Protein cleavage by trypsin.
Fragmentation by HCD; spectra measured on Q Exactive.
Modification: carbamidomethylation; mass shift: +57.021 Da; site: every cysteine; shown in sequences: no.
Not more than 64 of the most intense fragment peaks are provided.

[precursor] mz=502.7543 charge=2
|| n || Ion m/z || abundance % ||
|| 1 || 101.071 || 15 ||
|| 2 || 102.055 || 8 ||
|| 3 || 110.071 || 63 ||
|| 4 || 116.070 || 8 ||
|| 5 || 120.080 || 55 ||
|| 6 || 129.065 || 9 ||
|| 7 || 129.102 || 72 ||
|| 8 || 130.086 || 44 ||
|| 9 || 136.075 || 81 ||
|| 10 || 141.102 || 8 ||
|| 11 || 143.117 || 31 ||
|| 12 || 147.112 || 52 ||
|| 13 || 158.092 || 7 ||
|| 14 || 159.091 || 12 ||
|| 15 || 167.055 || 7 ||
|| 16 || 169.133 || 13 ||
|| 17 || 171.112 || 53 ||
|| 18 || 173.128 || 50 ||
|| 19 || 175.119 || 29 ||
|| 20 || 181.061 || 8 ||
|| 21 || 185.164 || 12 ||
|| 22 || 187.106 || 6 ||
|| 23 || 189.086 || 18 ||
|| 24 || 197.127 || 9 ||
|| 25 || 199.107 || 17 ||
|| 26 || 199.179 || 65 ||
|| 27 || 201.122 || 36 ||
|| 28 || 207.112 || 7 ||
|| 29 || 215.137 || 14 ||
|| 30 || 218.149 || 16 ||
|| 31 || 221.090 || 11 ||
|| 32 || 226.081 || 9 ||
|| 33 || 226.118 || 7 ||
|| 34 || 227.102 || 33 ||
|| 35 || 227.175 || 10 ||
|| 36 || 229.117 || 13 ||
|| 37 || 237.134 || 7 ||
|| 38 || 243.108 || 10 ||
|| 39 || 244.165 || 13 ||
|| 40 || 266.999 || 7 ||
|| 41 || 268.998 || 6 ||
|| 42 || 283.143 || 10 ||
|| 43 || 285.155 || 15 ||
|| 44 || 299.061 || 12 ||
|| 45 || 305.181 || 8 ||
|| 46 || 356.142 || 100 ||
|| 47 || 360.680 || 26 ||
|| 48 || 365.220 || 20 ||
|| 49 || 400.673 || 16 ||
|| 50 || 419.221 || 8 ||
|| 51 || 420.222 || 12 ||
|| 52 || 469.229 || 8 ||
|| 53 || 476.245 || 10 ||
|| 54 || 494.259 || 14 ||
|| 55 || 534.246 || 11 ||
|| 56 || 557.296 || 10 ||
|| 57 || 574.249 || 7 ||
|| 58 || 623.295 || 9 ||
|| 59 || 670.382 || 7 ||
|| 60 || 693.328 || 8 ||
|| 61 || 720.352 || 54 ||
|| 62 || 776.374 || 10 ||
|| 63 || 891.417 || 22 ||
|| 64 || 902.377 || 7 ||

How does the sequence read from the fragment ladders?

Taking the precursor at m/z 502.7543 with its charge of 2+, we get a neutral mass of 1003.494 Da.

y series | from C-terminus | start H2O + H+ (19.018):
y1 147.112: +128.094 = K
y2 218.149: +71.037 = A
y3 365.220: +147.071 = F
y4 494.259: +129.039 = E
y5 623.295: +129.036 = E
y6 720.352: +97.057 = P
y8 891.417: +171.065 = a mass that would fit G + N
From the final y ion to the full peptide (MH+): 113.08 = L/I

b ions, from the N-terminus, starting at a proton (1.007):
b2 171.112: +170.105 = a mass that would fit A + V, or G + L/I
b3 285.155: +114.043 = N

b 171.112 plus y 891.417 differs from the neutral mass plus two protons by 57.02 = G

Result: LGNPEEFAK, 1003.497 Da (calculated). These steps cannot tell L from I.

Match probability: 0.99
Annotation: 102.055 -> imm E, 120.080 -> imm F, 129.102 -> y1-H2O, 130.086 -> y1-NH3, 143.117 -> a2, 147.112 -> y1, 171.112 -> b2, 201.122 -> y2-NH3, 218.149 -> y2, 285.155 -> b3, 356.142 -> int. PEE, 360.680 -> y6++, 365.220 -> y3, 476.245 -> y4-H2O, 494.259 -> y4, 574.249 -> int. PEEFA, 623.295 -> y5, 720.352 -> y6, 891.417 -> y8